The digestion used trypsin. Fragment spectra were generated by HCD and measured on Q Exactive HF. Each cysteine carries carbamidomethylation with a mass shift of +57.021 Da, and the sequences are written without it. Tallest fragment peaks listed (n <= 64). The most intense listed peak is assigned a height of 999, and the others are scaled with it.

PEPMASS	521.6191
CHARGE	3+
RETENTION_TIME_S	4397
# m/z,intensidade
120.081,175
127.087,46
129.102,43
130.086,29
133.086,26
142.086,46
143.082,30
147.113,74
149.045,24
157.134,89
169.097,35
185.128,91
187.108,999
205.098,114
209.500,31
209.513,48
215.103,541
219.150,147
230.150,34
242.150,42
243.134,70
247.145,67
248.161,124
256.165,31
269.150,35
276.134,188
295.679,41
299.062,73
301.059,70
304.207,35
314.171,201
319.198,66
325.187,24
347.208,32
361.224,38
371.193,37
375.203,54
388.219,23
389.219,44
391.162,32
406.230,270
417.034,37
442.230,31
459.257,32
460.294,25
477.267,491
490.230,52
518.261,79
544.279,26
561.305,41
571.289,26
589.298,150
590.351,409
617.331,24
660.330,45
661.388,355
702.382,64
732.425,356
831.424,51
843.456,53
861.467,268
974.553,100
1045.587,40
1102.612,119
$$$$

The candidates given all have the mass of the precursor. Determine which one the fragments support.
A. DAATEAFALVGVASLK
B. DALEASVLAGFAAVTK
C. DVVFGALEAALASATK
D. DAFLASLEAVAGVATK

Answer: C (DVVFGALEAALASATK). Series b and y, matched ions: 1 for A, 2 for B, 19 for C and 5 for D.

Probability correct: 99%
Interpreted peaks: 120.081 imm F, 129.102 y1-H2O, 130.086 y1-NH3, 143.082 int AA, 147.113 y1, 157.134 int AL-CO, 185.128 int AL, 187.108 a2, 205.098 int FG, 215.103 b2, 219.150 int VF-CO, 230.150 y2-H2O, 242.150 int GAL, 243.134 int LE, 247.145 int VF, 248.161 y2, 256.165 int AAL, 276.134 int FGA, 295.679 y6++, 314.171 b3, 319.198 y3, 371.193 int GALE, 375.203 int VFGA, 388.219 y4-H2O, 389.219 int FGAL, 406.230 y4, 459.257 y5-H2O, 477.267 y5, 518.261 b5, 561.305 a6, 571.289 b6-H2O, 589.298 b6, 590.351 y6, 661.388 y7, 702.382 b7, 732.425 y8, 831.424 b8, 843.456 y9-H2O, 861.467 y9, 974.553 y10, 1045.587 y11, 1102.612 y12